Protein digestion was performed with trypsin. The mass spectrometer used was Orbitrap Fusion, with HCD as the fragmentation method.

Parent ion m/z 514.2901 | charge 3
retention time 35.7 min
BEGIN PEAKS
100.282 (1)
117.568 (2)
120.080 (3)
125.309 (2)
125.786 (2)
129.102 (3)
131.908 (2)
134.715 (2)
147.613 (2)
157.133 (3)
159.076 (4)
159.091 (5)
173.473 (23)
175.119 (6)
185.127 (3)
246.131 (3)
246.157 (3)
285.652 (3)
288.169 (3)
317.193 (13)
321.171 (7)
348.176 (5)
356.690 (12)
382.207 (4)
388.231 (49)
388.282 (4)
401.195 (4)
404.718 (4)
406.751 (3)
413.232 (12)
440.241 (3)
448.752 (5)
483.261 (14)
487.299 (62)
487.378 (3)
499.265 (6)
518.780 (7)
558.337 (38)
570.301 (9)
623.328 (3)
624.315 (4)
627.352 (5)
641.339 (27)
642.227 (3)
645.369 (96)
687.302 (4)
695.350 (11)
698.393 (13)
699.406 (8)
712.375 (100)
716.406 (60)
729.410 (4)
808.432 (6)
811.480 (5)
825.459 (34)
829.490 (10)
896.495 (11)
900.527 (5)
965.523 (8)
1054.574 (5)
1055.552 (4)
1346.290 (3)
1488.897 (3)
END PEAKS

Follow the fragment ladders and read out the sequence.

Precursor neutral mass is 1539.848 Da (m/z 514.2901, charge state 3+).

y series, read from the C-terminus, starting from water plus a proton (19.018):
y1 175.119: +156.101 = R
y2 246.157: +71.038 = A
y3 317.193: +71.036 = A
y4 388.231: +71.038 = A
y5 487.299: +99.068 = V
y6 558.337: +71.038 = A
y7 645.369: +87.032 = S
y8 716.406: +71.037 = A
y9 829.490: +113.084 = L/I
y10 900.527: +71.037 = A
Between the last y ion and the whole peptide (MH+): 640.33 = an unassigned stretch

The b ions, taken from the N-terminus, build up from a proton (1.007):
b? 499.265: +498.258 = an unassigned stretch
b? 570.301: +71.036 = A
b? 641.339: +71.038 = A
b? 712.375: +71.036 = A
b? 825.459: +113.084 = L/I
b? 896.495: +71.036 = A
b? 1054.574: +158.079 = possibly A + S, or G + T

From these steps alone: [498.258 Da]AAALASAVAAAR. L = Leu or Ile.

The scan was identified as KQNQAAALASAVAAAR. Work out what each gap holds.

498.258 = KQNQ (calculated 498.255)
The whole peptide comes to 1539.848 Da, against 1539.848 measured.

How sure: 99%
Labelled peaks: [(712.375, "b7"), (645.369, "y7"), (487.299, "y5"), (716.406, "y8"), (388.231, "y4"), (558.337, "y6"), (825.459, "b8"), (641.339, "b6"), (483.261, "b10-18^2+"), (698.393, "y8-18"), (317.193, "y3"), (356.690, "b7^2+"), (413.232, "b8^2+"), (695.350, "b7-17"), (896.495, "b9"), (829.490, "y9"), (570.301, "b5"), (965.523, "b10-18"), (518.780, "b11-18^2+"), (321.171, "b6^2+"), (175.119, "y1"), (808.432, "b8-17"), (499.265, "b4"), (448.752, "b9^2+"), (811.480, "y9-18"), (900.527, "y10"), (1054.574, "b11"), (348.176, "b7-17^2+"), (627.352, "y7-18"), (404.718, "b8-17^2+"), (624.315, "b6-17"), (159.076, "AS internal"), (120.080, "b2-18^2+"), (185.127, "AL internal"), (623.328, "b6-18"), (285.652, "b5^2+"), (440.241, "b9-17^2+"), (246.157, "y2"), (157.133, "AL-28 internal")]